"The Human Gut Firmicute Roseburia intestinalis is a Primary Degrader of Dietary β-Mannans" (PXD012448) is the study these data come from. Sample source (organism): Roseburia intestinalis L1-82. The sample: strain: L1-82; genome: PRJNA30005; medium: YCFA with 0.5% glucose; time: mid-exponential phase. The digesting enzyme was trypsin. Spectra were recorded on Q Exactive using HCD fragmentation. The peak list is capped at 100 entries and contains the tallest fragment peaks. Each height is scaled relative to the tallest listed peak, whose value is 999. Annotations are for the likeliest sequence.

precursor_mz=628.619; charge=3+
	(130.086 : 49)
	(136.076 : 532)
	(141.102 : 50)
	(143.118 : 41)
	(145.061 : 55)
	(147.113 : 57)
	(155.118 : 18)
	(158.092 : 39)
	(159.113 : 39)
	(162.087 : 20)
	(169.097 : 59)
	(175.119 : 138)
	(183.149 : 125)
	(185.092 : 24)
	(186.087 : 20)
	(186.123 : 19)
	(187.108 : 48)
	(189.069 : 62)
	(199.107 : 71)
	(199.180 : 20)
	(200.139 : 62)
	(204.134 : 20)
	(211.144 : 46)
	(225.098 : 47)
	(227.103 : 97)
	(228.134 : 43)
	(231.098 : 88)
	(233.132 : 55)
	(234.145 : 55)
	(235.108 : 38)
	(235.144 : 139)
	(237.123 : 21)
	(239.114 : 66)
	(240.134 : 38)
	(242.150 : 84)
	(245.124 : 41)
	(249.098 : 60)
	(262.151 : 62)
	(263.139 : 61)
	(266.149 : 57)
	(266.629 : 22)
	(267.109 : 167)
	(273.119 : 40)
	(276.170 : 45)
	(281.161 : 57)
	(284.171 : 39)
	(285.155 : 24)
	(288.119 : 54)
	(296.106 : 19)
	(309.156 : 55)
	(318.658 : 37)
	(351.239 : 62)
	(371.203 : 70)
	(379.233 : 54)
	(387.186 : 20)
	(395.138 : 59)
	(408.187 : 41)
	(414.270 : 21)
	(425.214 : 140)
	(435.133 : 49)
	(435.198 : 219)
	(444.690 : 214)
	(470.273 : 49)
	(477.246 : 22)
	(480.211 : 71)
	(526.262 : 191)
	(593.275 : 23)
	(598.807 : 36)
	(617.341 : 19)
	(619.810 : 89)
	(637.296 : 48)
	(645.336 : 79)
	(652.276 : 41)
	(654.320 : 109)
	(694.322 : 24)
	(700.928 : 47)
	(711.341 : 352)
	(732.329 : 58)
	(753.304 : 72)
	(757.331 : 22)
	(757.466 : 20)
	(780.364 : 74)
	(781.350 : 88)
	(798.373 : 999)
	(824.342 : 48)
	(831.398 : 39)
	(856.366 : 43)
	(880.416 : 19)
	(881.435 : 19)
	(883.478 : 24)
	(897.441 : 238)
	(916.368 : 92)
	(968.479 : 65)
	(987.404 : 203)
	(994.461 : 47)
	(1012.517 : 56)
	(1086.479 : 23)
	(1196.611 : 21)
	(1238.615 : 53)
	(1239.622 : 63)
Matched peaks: 136.076 -> imm Y; 145.061 -> int SG; 158.092 -> y1-NH3; 159.113 -> int VS-CO; 169.097 -> int VS-H2O; 175.119 -> y1; 186.087 -> int GQ; 187.108 -> int VS; 189.069 -> b2; 235.108 -> int YA; 245.124 -> y2-NH3; 262.151 -> y2; 273.119 -> int SGQ; 276.170 -> int FK; 318.658 -> y5-H2O++; 395.138 -> int C[+57.0215]YA; 408.187 -> y3-NH3; 425.214 -> y3; 480.211 -> int QTYS; 526.262 -> y4; 593.275 -> b5; 637.296 -> y5-NH3; 654.320 -> y5; 711.341 -> y6; 753.304 -> b6; 780.364 -> y7-H2O; 781.350 -> y7-NH3; 798.373 -> y7; 880.416 -> y8-NH3; 897.441 -> y8; 916.368 -> b7; 968.479 -> y9; 987.404 -> b8; 1086.479 -> b9
Possible identities:
1. MGFKEC[+57.0215]YAVSGQTYSR: 0.99
Mods: carbamidomethylation on C6
Chemical formula: C81H122N22O26S2
Share of listed intensity explained: 54%
Measured neutral mass: 1882.835 Da
Order not shown by the fragments: M1-G2, F3-E5